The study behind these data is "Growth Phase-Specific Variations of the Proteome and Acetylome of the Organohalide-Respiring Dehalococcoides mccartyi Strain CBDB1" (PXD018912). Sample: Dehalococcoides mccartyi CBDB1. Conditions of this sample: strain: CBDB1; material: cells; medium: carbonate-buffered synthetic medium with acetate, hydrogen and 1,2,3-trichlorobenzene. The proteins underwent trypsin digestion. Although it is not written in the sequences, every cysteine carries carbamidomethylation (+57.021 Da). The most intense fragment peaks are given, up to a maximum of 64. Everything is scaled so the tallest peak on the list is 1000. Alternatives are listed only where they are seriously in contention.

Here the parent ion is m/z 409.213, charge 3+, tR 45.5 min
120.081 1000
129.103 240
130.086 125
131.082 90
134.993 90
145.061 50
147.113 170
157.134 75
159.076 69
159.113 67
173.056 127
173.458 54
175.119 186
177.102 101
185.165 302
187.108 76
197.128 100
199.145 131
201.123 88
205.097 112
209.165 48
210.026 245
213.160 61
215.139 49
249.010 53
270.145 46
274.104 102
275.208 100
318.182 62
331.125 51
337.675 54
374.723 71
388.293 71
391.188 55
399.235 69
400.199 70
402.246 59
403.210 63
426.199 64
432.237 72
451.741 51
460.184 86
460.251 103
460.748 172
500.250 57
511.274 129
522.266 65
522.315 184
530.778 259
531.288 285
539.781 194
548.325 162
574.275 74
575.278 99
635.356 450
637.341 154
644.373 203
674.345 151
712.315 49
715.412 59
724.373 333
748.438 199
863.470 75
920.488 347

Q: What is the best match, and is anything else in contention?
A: {"FGTGDLSCLKK": "99%"}

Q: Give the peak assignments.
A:
m/z 120.081: imm. F
m/z 635.356: y5+
m/z 920.488: y8+
m/z 530.778: y10-H2O++
m/z 129.103: y1-H2O+
m/z 748.438: y6+
m/z 539.781: y10++
m/z 460.748: y8++
m/z 147.113: y1+
m/z 548.325: y4+
m/z 511.274: y9++
m/z 173.056: GD internal
m/z 130.086: y1-NH3+
m/z 205.097: b2+
m/z 274.104: TGD internal
m/z 177.102: a2+
m/z 275.208: y2+
m/z 131.082: GT-CO internal
m/z 201.123: LS internal
m/z 460.184: b5-H2O+
m/z 863.470: y7+
m/z 432.237: y7++
m/z 388.293: y3+
m/z 374.723: y6++
m/z 159.076: GT internal
m/z 403.210: precursor-H2O+++
m/z 318.182: y5++
m/z 331.125: GTGD internal
m/z 451.741: y8-H2O++
m/z 145.061: GD-CO internal

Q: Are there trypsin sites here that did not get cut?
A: Cleavage did not occur after K10; the total is 1.

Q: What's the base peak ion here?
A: The annotation at m/z 120.081 is imm. F, which stands for the immonium ion of phenylalanine.